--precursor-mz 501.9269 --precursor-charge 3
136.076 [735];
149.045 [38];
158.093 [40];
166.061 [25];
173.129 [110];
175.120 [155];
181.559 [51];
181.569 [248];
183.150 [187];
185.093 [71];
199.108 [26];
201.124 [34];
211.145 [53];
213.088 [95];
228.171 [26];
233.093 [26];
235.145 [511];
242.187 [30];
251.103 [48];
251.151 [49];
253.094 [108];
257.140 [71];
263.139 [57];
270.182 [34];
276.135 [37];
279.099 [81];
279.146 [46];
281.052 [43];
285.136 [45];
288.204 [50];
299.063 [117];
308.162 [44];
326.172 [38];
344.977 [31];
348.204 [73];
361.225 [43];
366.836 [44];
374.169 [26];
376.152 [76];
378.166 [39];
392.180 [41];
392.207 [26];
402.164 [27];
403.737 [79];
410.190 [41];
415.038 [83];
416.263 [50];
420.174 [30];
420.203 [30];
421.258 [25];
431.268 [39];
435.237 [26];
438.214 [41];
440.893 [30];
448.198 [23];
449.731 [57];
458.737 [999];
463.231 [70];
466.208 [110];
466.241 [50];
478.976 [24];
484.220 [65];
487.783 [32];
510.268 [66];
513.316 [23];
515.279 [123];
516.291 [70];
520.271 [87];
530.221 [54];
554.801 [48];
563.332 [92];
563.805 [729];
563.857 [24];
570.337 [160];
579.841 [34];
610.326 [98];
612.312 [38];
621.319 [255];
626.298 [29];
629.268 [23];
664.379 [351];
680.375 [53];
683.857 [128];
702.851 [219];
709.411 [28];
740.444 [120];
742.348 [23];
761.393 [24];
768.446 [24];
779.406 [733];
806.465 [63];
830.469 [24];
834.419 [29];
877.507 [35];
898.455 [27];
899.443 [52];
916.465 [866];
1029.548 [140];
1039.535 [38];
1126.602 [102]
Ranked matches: {"VYDPIHDTFQLR": "secure"}
Precursor mass error: +4.7 ppm; Matched intensity: 70%; Bonds covered: 11 of 11; Protein's organism: Saccharomyces cerevisiae; Neutral mass: 1502.759 Da; Order not fixed by the main ion series: none
Assignments:
m/z 458.737: y7²⁺
m/z 916.465: y7
m/z 136.076: immonium Y
m/z 779.406: y6
m/z 563.805: y9²⁺
m/z 235.145: a2
m/z 664.379: y5
m/z 621.319: y10²⁺
m/z 702.851: y11²⁺
m/z 183.150: internal PI-CO
m/z 175.120: y1
m/z 1029.548: y8
m/z 515.279: y8²⁺
m/z 253.094: internal HD
m/z 1126.602: y9
m/z 213.088: internal DP
m/z 563.332: y4
m/z 279.099: internal YD
m/z 376.152: internal YDP
m/z 348.204: internal PIH
m/z 185.093: internal DP-CO
m/z 463.231: internal DPIH
m/z 263.139: b2
m/z 449.731: y7-H2O²⁺
m/z 211.145: internal PI
m/z 899.443: y7-NH3
m/z 416.263: y3
m/z 288.204: y2
m/z 251.151: internal IH
m/z 251.103: internal YD-CO
m/z 554.801: y9-H2O²⁺
m/z 158.093: y1-NH3
m/z 378.166: b3
m/z 612.312: y10-H2O²⁺
m/z 326.172: internal DPI
m/z 276.135: internal FQ
m/z 898.455: y7-H2O
m/z 761.393: y6-H2O

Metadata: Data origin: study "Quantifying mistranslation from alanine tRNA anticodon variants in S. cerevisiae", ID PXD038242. Sampled organism(s): Saccharomyces cerevisiae. Digestion: trypsin. Acquisition details: instrument Orbitrap Eclipse, fragmentation HCD.